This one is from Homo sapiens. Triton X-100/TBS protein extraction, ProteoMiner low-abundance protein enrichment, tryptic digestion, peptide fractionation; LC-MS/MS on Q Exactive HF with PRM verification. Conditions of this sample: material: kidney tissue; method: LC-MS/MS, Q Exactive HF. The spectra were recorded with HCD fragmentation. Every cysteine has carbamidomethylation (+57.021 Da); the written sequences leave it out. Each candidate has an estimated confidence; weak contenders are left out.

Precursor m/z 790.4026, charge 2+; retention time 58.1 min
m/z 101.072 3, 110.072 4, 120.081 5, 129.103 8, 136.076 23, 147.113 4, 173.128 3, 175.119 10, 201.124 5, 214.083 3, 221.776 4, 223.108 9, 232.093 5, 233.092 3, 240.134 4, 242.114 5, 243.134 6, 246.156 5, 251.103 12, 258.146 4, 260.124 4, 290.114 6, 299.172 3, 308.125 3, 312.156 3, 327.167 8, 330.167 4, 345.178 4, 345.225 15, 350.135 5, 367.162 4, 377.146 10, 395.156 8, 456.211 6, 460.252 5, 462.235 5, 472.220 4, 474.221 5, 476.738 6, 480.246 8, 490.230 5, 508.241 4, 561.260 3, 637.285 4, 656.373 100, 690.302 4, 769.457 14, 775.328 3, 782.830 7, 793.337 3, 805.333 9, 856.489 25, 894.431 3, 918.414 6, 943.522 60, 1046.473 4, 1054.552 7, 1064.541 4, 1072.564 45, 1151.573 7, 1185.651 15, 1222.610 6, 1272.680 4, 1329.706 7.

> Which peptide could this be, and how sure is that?
YSGSLESSIPVDVAR, almost certain, 99%

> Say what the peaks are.
656.37 = y6; 943.52 = y9; 1072.56 = y10; 856.49 = y8; 136.08 = immonium Y; 345.23 = y3; 1185.65 = y11; 769.46 = y7; 251.10 = b2; 175.12 = y1; 377.15 = b4-H2O; 223.11 = a2; 395.16 = b4; 480.25 = a5; 1329.71 = y13; 1054.55 = y10-H2O; 243.13 = internal LE; 290.11 = b3-H2O; 490.23 = b5-H2O; 232.09 = internal SGS; 246.16 = y2; 460.25 = y4; 201.12 = internal SL; 508.24 = b5; 367.16 = a4; 345.18 = internal SGSL; 240.13 = internal GSL-H2O; 330.17 = internal SLE; 637.29 = b6; 1272.68 = y12; 258.15 = internal GSL; 214.08 = internal SGS-H2O; 173.13 = internal SL-CO; 793.34 = b8-H2O; 312.16 = internal PVD; 233.09 = b2-H2O; 308.13 = b3

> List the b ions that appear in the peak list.
b2, b3, b4, b5 and b6.

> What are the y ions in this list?
y1, y2, y3, y4, y6, y7, y8, y9, y10, y11, y12 and y13.